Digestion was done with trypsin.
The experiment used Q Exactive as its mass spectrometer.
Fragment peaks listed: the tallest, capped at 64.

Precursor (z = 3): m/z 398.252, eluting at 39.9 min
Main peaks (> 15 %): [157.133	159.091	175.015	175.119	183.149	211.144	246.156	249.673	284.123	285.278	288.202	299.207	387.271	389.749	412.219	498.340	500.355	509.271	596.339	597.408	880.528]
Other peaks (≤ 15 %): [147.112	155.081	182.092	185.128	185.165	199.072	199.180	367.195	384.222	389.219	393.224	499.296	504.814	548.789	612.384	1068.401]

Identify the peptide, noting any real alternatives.
ALKPGQ[Deamidated]PLVIR
Probability correct: 0.95

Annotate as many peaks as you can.
387.271 [y3] | 597.408 [y5] | 500.355 [y4] | 157.133 [a2] | 175.119 [y1] | 299.207 [y5^2+] | 183.149 [internal-PL-CO] | 596.339 [b6] | 284.123 [internal-PGQ[Deamidated]] | 288.202 [y2] | 412.219 [internal-KPGQ[Deamidated]] | 880.528 [y8] | 211.144 [internal-PL] | 185.128 [b2] | 155.081 [internal-PG] | 504.814 [y9^2+]

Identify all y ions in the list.
y1, y2, y3, y4, y5, y8 and y9.

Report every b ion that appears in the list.
b2 and b6.

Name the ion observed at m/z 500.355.
m/z: 500.355 | Ion: y4 | Description: the last 4 residues (LVIR), charge 1+

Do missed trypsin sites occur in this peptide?
Missed cleavages: none.